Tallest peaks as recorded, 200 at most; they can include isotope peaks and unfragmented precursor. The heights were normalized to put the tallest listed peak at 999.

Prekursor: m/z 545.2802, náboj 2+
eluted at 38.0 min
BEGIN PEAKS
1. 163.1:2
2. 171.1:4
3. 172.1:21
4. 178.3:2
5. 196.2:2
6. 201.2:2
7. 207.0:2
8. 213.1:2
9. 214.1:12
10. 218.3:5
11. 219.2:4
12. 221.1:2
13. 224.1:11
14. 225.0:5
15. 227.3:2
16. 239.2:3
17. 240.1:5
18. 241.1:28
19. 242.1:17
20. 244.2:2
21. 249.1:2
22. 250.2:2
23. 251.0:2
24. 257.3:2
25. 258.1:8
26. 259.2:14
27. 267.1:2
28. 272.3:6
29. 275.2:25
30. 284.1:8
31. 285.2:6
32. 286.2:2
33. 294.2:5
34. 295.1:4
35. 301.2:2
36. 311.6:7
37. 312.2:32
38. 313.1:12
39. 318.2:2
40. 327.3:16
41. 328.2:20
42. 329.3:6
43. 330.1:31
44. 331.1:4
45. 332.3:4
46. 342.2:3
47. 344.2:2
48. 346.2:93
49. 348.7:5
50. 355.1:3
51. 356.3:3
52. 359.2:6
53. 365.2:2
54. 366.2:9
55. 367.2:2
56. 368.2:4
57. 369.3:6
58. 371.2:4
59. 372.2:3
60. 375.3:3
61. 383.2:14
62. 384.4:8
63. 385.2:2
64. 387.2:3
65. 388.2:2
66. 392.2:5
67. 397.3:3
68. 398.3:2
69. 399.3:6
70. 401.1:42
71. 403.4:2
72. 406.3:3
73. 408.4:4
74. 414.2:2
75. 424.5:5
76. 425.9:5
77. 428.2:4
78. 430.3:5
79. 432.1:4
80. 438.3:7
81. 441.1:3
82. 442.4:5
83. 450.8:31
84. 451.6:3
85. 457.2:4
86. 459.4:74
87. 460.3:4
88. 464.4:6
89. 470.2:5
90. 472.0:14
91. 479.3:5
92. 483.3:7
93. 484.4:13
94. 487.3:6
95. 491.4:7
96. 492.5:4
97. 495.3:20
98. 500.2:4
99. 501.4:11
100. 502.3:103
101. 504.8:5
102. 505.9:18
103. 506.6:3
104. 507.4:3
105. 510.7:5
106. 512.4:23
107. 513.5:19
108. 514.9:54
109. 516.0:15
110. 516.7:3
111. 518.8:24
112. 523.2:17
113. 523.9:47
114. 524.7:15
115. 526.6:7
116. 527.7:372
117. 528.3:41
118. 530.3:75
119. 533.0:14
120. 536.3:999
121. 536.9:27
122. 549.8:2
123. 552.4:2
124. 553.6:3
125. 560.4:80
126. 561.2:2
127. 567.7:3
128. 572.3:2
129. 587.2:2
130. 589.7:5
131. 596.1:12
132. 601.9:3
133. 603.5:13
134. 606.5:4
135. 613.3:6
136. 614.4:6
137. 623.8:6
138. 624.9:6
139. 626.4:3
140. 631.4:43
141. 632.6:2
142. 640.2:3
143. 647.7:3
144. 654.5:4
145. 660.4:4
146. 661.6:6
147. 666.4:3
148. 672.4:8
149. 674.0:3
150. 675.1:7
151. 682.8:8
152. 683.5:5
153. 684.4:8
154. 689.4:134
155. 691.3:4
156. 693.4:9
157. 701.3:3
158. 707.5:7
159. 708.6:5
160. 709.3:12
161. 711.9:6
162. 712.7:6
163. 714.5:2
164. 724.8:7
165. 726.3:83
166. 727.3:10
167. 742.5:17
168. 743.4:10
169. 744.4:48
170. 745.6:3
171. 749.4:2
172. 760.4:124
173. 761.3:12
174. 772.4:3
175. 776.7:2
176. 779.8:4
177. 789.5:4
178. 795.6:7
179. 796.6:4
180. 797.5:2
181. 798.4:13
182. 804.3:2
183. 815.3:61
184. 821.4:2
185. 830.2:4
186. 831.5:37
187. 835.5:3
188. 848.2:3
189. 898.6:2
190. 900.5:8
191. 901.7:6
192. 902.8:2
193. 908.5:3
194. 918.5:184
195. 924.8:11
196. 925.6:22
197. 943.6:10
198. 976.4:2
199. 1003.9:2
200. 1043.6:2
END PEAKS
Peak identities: 275.2: y2 +QK | 346.2: y3 +A | 459.4: y4 +I | 560.4: y5 +T | 689.4: y6 +E | 760.4: y7 +A | 831.5: y8 +A | 918.5: y9 +S | 172.1: b1 +(+43.01)-Q | 330.1: b3 +SA | 401.1: b4 +A | 530.3: b5 +E | 631.4: b6 +T | 744.4: b7 +I | 815.3: b8 +A | 328.2: y3-H2O | 450.8: y9-H2O++ | 241.1: b2-H2O | 312.2: b3-H2O | 512.4: b5-H2O | 726.3: b7-H2O | 925.6: b9-H2O | 502.3: a5 | 536.3: precursor-H2O++ | 460.3: y4 isotope | 561.2: y5 isotope | 727.3: b7-H2O isotope | 761.3: y7 isotope
Potential peptides:
* (+43.01)-QSAAETIAQK [high]
Modifications: carbamylation on the N-terminus; Formula: C44H76N14O18; Error: -0.3 ppm; Explained intensity: 62%; Backbone bonds with an ion: 8 of 9; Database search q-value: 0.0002; From protein: Pyruvate dehydrogenase E1 component subunit alpha (pdhA, P21881)

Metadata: The sample analysed here came from Bacillus subtilis subsp. subtilis str. 168. Recorded for this sample: strain: 168 trp+; material: cells; extract: Lys-C digest; method: LTQ Orbitrap Elite, CID. These are CID spectra. Fragment m/z values are accurate only to about 0.5.